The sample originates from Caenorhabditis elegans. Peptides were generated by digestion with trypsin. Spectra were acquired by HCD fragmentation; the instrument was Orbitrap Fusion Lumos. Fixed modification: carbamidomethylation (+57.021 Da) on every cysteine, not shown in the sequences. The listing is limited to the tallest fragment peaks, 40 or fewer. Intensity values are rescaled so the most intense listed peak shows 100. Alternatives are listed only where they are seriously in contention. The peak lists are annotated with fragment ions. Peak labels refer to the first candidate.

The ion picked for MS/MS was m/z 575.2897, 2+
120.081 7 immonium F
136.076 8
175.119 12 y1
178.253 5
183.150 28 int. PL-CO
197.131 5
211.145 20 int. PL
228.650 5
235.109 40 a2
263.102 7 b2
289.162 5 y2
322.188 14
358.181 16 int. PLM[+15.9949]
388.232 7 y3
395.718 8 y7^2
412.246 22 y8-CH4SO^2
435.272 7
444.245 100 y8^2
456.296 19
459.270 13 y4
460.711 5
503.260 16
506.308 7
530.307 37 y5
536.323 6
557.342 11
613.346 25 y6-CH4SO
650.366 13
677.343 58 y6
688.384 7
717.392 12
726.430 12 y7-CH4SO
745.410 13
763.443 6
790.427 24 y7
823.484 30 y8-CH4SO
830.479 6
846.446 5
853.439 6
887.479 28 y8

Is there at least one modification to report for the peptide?
Yes: oxidation on M5.

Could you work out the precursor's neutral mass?
1148.565 Da [(m/z − 1.00728) × 2].

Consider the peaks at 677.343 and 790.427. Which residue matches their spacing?
Gap 113.084: leucine or isoleucine (L/I), residue mass 113.084.

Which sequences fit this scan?
  DFPLM[+15.9949]AAVNR 0.99

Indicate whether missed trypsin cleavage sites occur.
It has none.

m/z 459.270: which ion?
mz=459.270; ion=y4; description=the last 4 residues (AVNR), charge 1+